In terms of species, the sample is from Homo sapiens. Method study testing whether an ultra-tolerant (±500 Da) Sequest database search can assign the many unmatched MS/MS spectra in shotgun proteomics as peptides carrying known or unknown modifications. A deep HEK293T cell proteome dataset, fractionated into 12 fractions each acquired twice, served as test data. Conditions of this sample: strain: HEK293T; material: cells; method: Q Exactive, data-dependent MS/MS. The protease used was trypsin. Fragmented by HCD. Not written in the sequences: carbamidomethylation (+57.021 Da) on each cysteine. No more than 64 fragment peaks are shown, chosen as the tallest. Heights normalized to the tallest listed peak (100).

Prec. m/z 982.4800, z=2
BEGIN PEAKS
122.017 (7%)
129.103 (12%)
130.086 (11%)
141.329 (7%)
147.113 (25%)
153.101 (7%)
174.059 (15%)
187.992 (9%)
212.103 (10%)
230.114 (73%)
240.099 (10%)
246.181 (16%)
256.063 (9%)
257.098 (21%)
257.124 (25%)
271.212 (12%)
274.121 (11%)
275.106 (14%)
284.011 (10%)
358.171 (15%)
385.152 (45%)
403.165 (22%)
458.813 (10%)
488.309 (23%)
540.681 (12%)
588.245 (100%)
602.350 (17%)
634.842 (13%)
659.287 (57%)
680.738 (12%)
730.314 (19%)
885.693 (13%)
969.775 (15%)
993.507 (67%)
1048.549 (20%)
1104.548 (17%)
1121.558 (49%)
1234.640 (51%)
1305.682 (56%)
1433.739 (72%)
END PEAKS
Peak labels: 129.10 is y1-H2O, 130.09 is y1-NH3, 147.11 is y1, 174.06 is b1, 212.10 is internal TQ-H2O, 230.11 is internal TQ, 246.18 is y2, 257.10 is b2-H2O, 257.12 is internal QQ, 275.11 is b2, 358.17 is internal TQQ, 385.15 is b3-H2O, 403.17 is b3, 488.31 is y4, 588.25 is b5, 602.35 is y5, 659.29 is b6, 730.31 is b7, 993.51 is y8, 1121.56 is y9, 1234.64 is y10, 1305.68 is y11, 1433.74 is y13
Suggested sequence: (ac)-MTQQGAALQNYNNELVK
Match probability: 99%
Also possible: none close
PTMs: acetylation on the N-terminus | Formula: C83H134N24O29S | Calculated mass: 1962.9469 Da | Precursor error: -0.8 ppm | Bonds covered: 13 of 16 | Species: Homo sapiens | Stretches of unproven order: N10-N12, E14-L15